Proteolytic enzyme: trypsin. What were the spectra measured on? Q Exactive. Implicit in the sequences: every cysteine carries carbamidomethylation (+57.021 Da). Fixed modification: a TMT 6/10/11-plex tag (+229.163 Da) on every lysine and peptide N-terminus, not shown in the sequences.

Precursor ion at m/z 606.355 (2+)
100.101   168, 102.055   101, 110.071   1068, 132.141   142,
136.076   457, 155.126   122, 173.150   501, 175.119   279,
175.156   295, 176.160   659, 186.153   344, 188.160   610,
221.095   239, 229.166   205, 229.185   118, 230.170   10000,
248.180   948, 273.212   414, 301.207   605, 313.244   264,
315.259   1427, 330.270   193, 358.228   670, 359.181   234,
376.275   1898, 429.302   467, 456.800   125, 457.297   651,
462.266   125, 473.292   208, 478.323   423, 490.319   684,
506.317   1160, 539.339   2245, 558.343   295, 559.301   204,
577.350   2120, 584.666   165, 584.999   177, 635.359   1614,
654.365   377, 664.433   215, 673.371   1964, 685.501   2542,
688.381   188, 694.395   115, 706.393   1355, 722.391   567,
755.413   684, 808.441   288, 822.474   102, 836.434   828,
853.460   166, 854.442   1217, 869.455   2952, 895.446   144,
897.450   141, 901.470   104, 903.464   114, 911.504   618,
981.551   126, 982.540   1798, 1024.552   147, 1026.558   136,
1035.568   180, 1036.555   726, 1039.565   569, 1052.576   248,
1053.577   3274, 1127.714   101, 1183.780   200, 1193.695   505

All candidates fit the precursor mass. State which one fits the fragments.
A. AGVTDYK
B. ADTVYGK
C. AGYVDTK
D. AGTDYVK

Final answer: A, AGVTDYK. Matched fragment ions of the b and y series: 11 for A, 4 for B, 5 for C and 5 for D.

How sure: confident
Ion assignments:
ion	m/z
tag ion	230.170
y2	539.339
b5	673.371
y1	376.275
b6	836.434
y4	755.413
b2	358.228
b3	457.297
y6	911.504
b1	301.207
a3	429.302
Y immonium	136.076
a1	273.212
y3	654.365
b4	558.343
a6	808.441